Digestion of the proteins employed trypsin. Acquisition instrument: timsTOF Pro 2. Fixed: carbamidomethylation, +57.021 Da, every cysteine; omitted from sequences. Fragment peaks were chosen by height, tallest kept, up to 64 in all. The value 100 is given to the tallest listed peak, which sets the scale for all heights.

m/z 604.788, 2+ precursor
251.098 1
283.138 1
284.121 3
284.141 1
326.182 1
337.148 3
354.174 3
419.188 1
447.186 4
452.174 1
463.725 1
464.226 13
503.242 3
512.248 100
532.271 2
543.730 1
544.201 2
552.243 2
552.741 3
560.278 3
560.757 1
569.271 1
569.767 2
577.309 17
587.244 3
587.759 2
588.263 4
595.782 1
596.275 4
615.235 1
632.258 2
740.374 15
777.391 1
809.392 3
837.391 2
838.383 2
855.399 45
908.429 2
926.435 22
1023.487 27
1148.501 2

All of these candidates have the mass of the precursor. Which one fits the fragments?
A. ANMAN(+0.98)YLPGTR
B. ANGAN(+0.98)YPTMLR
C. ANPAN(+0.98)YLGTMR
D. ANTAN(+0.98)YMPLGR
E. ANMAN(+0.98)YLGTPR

Answer: C
Per candidate, the matched b and y ions number 3 for A, 3 for B, 12 for C, 3 for D and 3 for E.

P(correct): 0.99
Assigned peaks:
283.138  b3
284.121  int PAN(+0.98)
326.182  a4
337.148  b4-NH3
354.174  b4
447.186  int PAN(+0.98)Y
452.174  b5-NH3
463.725  y8^2
464.226  y4
503.242  y9-H2O^2
512.248  y9^2
560.278  y5-NH3
560.757  y10-NH3^2
569.271  y10^2
577.309  y5
595.782  prec-H2O^2
596.275  prec-NH3^2
615.235  b6-NH3
632.258  b6
740.374  y6
837.391  y7-H2O
838.383  y7-NH3
855.399  y7
908.429  y8-H2O
926.435  y8
1023.487  y9